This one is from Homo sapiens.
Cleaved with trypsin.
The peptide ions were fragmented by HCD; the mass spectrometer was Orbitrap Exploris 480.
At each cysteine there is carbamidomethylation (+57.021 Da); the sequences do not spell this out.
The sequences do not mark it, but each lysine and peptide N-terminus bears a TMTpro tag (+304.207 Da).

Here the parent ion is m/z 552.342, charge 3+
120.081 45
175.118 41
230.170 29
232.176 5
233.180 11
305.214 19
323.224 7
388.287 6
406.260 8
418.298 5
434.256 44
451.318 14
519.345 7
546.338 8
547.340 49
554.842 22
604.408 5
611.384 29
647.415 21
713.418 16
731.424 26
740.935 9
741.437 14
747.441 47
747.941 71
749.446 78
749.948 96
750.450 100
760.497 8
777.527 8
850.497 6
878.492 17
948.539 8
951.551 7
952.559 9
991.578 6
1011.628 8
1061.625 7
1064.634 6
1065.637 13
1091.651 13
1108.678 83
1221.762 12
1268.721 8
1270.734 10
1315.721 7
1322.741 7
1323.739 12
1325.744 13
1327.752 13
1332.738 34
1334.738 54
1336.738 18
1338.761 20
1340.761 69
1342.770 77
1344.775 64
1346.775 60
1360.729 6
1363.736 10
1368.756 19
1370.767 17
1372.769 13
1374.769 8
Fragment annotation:
| m/z | ion |
|---|---|
| 175.118 | y1 |
| 777.527 | y4 |
| 1011.628 | y6 |
| 1108.678 | y7 |
| 554.842 | y7++ |
| 1221.762 | y8 |
| 611.384 | y8++ |
| 434.256 | b1 |
| 547.340 | b2 |
| 731.424 | b4 |
| 878.492 | b5 |
| 991.578 | b6 |
| 647.415 | y3-NH3 |
| 760.497 | y4-NH3 |
| 1091.651 | y7-NH3 |
| 713.418 | b4-H2O |
| 406.260 | a1 |
| 519.345 | a2 |
| 850.497 | a5 |
| 546.338 | precursor-H2O+++ |
| 120.081 | immonium F |
| 305.214 | cleaved tag |
Putative peptide: ELPSFLGKR (confidence 0.99)
Elemental formula: C64[13C]14H129N15[15N]4O19
Explained intensity: 31%
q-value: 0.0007
Species: Homo sapiens
Observed mass: 1654.004 Da